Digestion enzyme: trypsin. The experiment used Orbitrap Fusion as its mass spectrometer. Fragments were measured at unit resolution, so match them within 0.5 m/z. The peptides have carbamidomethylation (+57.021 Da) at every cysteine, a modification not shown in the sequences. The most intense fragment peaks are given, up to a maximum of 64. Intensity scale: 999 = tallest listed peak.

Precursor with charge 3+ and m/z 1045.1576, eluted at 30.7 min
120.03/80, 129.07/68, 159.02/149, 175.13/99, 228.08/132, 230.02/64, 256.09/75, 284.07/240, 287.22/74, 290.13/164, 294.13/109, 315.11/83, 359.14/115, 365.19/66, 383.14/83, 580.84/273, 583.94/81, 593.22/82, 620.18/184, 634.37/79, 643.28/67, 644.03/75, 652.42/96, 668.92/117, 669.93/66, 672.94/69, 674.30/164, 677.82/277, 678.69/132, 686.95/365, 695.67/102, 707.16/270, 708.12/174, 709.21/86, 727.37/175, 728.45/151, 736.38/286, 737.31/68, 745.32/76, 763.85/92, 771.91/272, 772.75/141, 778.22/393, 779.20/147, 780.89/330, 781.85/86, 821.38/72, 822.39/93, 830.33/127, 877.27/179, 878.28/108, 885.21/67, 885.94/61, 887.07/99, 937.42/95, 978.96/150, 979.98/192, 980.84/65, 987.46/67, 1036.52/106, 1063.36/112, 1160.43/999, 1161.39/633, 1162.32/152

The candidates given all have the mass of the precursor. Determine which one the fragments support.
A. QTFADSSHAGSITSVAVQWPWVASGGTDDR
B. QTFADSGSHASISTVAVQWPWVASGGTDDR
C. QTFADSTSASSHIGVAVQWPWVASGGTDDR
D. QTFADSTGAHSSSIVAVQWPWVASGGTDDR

A

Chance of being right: 99%
Identified fragments: 175.13 [y(1)]; 290.13 [y(2)]; 620.18 [y(6)]; 707.16 [y(7)]; 778.22 [y(8)]; 877.27 [y(9)]; 1063.36 [y(10)]; 1160.43 [y(11)]; 580.84 [y(11) 2+]; 230.02 [b(2)]; 652.42 [b(13) 2+]; 695.67 [b(14) 2+]; 745.32 [b(15) 2+]; 780.89 [b(16) 2+]; 830.33 [b(17) 2+]; 987.46 [b(19) 2+]; 359.14 [b(3)-H2O]; 686.95 [b(14)-H2O 2+]; 736.38 [b(15)-H2O 2+]; 771.91 [b(16)-H2O 2+]; 821.38 [b(17)-H2O 2+]; 120.03 [F immonium]; 159.02 [W immonium]; 779.20 [y(8) 13C]; 878.28 [y(9) 13C]; 1161.39 [y(11) 13C]